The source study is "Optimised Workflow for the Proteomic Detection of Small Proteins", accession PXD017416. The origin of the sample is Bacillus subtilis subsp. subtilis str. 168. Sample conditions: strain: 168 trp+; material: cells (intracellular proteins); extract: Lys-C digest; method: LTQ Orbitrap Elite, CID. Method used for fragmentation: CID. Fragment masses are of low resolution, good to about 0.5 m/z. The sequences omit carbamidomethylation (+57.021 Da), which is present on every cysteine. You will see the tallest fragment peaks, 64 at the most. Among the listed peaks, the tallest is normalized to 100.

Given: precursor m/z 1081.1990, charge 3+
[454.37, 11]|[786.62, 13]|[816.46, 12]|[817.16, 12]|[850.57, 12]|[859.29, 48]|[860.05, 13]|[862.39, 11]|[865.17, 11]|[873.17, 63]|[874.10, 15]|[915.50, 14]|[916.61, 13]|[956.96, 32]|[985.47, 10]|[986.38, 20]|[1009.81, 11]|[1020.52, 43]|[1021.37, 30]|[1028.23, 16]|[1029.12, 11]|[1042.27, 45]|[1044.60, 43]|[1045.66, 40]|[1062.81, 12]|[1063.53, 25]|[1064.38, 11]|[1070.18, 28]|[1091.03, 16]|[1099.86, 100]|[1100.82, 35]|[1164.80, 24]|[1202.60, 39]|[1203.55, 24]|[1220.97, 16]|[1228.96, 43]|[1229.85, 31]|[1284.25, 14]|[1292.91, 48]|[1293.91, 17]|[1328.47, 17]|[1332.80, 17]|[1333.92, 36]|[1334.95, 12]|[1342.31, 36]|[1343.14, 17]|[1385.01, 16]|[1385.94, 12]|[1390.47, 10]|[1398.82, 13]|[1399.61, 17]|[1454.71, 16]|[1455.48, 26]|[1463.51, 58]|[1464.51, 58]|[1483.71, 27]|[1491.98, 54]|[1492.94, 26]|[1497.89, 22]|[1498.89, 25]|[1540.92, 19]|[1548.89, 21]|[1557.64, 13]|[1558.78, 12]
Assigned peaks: y7 786.62, b13^2 816.46, b21^3 862.39, b14^2 873.17, y8 915.50, b16^2 985.47, y17^2 1020.52, b17^2 1042.27, y9 1044.60, b18^2 1099.86, b10 1202.60, b10 M+1 1203.55, b20^2 1228.96, b21^2 1292.91, b22^2 1342.31, b23^2 1398.82, b24^2 1463.51, b25^2 1491.98, y13 1497.89, y25^2 1498.89
Best match: NMERLNQSNDRLCIPQIDEEQVLEGLK
Confidence: 0.99
Modified residues: only the fixed ones
Monoisotopic mass: 3240.5867 Da
Error: -3.6 ppm
Matched intensity: 44%
Backbone bonds with an ion: 14 of 26
Protein match: Branched-chain-amino-acid aminotransferase 2 (ilvK, P39576)
Protein positions: 92-118
Taxon: Bacillus subtilis
Order taken from the database: N1-M2, E3-D10, R11-C13, P15-Q16, L26-K27